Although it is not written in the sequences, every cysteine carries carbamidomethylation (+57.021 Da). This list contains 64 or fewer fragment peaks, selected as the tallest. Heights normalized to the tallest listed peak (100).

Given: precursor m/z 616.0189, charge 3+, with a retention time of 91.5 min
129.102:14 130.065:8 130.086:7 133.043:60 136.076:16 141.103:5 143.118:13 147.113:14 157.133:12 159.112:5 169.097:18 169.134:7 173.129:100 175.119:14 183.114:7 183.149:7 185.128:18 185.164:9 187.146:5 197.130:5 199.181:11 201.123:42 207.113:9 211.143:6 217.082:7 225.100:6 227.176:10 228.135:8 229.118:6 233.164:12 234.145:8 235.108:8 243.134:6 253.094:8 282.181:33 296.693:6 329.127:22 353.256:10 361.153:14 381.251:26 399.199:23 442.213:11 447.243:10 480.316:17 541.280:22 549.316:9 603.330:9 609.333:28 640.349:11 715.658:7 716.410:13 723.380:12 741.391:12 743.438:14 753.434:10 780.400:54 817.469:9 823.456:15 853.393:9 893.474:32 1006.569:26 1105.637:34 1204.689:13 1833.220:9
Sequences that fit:
1. SLCPALVVILGNPIHDK	very strong, 99%
Formula: C83H140N22O23S | Calculated monoisotopic mass: 1845.0182 Da | Intensity explained: 72% | Cleavages seen: 11 of 16 | From protein: Brefeldin A-inhibited guanine nucleotide-exchange protein 3 (Arfgef3, Q3UGY8) | Protein's organism: Mus musculus | Order not shown by the fragments: S1-L2, P4-L6, P13-I14, H15-D16
Peak assignments:
* 147.113 = y1
* 399.199 = y3
* 609.333 = y5
* 723.380 = y6
* 780.400 = y7
* 893.474 = y8
* 447.243 = y8(2+)
* 1006.569 = y9
* 1105.637 = y10
* 1204.689 = y11
* 743.438 = y14(2+)
* 823.456 = y15(2+)
* 201.123 = b2
* 361.153 = b3
* 741.391 = b7
* 129.102 = y1-H2O
* 130.086 = y1-NH3
* 183.114 = b2-H2O
* 173.129 = a2
* 141.103 = int(PA-CO)
* 157.133 = int(AL-CO)
* 169.097 = int(PA)
* 183.149 = int(PI-CO)
* 185.128 = int(AL)
* 199.181 = int(IL-CO)
* 211.143 = int(PI)
* 227.176 = int(IL)
* 253.094 = int(HD)
* 282.181 = int(PAL)
* 329.127 = int(CPA)
* 381.251 = int(PALV)
* 442.213 = int(LCPA)
* 480.316 = int(PALVV)
* 133.043 = immonium C(cam)

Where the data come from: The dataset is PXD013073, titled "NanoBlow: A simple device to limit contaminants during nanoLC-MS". The sample was prepared from Mus musculus. Whole mouse brain lysed in SDC, reduced/alkylated, trypsin digested, HLB-SPE cleanup; Easy-nLC 1000 with 7 cm C18-AQ column, 12 or 120 min gradients, Q Exactive positive mode, top-15 DDA HCD. Sample conditions: material: brain tryptic digest; dose: 100 ng peptide injected. Protease used: trypsin. These are HCD spectra acquired on Q Exactive.